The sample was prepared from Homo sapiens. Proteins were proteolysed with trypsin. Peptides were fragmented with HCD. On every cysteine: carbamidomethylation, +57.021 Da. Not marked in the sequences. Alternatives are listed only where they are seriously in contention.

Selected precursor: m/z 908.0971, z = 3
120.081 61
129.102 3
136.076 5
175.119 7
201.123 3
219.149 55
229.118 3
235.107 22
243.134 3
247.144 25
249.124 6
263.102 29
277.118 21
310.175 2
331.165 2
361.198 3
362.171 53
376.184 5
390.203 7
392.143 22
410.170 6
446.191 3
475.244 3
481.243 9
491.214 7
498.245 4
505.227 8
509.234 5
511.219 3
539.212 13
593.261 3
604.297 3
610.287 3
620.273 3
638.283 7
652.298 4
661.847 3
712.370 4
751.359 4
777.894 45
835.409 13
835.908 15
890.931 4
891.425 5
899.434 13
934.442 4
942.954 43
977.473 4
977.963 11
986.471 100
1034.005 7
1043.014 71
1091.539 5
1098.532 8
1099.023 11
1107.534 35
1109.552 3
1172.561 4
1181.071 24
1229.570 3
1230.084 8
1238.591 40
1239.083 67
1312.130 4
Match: VFDFELSSQDMTTLLSYNRNWR, 90%
Chemical formula: C121H180N32O38S
Calculated mass: 2721.2857 Da
Protein's organism: Homo sapiens
Observed mass: 2721.269 Da
Residues whose order the peaks leave open: T13-L15, S16-R19
Identified fragments: 986.471 -> y(16)++, 1043.014 -> y(17)++, 1239.083 -> y(20)++ iso1, 120.081 -> imm(F), 219.149 -> a(2), 362.171 -> b(3), 777.894 -> y(12)++, 942.954 -> y(15)++, 1238.591 -> y(20)++, 1107.534 -> y(18)++, 263.102 -> internal FD, 247.144 -> b(2), 1181.071 -> y(19)++, 392.143 -> internal DFE, 235.107 -> internal FD-CO, 277.118 -> internal FE, 835.908 -> y(13)++ iso1, 835.409 -> y(13)++, 539.212 -> internal FDFE, 899.434 -> y(14)++, 1099.023 -> y(18)-NH3++, 977.963 -> y(16)-NH3++, 481.243 -> a(4), 505.227 -> internal DFEL, 1230.084 -> y(20)-NH3++, 1098.532 -> y(18)-H2O++, 638.283 -> b(5), 390.203 -> internal FEL, 1034.005 -> y(17)-H2O++, 175.119 -> y(1), 410.170 -> internal FDF, 249.124 -> internal FE-CO, 136.076 -> imm(Y), 1091.539 -> y(8)-NH3, 891.425 -> y(6)-NH3, 509.234 -> b(4), 1312.130 -> y(21)++, 712.370 -> y(11)++, 498.245 -> y(7)++, 751.359 -> b(6), 977.473 -> y(7)-H2O, 890.931 -> y(14)-NH3++, 1172.561 -> b(20)-H2O++, 934.442 -> y(15)-NH3++, 1229.570 -> y(20)-H2O++, 475.244 -> y(3), 661.847 -> y(10)++, 610.287 -> a(5), 201.123 -> internal LS, 620.273 -> b(5)-H2O, 361.198 -> y(2), 243.134 -> internal EL